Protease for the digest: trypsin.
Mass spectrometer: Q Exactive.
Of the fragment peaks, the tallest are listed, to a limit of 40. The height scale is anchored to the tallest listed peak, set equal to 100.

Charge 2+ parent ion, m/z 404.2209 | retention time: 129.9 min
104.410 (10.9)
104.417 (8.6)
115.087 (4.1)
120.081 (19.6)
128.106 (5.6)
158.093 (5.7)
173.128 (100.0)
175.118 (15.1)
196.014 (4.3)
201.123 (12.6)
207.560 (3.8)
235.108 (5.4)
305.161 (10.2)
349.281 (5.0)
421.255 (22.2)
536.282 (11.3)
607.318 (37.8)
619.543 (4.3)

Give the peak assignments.
120.08: imm(F) | 158.09: y1-NH3 | 173.13: a2 | 175.12: y1 | 201.12: b2 | 305.16: y2-NH3 | 421.26: y3 | 536.28: y4 | 607.32: y5

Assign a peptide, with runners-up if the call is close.
SLADVFR (99%)

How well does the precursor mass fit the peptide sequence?
The m/z should be 404.2216 in theory, so the error is -1.7 ppm.

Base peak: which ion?
m/z 173.128, ion a2, the first 2 residues (SL), charge 1+, minus CO.